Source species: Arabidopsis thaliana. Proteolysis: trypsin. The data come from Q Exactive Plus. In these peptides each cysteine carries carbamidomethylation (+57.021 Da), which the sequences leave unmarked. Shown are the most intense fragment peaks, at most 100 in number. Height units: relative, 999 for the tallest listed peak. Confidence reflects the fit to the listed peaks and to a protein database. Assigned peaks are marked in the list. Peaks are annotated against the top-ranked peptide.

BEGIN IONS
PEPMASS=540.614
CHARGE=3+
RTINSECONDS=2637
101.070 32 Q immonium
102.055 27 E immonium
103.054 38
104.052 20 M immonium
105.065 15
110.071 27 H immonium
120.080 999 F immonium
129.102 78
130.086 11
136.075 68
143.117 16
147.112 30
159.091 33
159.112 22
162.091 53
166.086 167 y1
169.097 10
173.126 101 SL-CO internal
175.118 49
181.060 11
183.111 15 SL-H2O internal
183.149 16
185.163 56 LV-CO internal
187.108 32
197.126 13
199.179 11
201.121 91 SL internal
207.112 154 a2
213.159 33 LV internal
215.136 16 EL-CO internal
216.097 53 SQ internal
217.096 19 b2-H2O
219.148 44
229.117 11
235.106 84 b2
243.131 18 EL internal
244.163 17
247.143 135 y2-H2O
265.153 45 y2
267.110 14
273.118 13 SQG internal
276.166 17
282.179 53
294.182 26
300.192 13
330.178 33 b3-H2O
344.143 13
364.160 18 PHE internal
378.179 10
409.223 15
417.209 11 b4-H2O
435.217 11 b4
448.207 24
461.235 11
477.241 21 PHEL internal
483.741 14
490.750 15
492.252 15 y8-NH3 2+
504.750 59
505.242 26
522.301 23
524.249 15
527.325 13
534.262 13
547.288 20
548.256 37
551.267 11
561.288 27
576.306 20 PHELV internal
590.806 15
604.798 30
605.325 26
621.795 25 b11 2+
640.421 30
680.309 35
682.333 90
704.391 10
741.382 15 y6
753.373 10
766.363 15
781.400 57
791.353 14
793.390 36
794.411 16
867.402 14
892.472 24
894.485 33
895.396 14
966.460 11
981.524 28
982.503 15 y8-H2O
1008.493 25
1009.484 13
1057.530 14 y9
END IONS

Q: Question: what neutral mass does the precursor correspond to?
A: 1618.820 Da. Working: subtract the proton mass 1.00728 from the m/z, then multiply by 3.

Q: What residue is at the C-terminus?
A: F (phenylalanine).

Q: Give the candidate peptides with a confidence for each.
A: FSLSQGMKPHELVF (99%)

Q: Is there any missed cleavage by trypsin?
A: None were missed.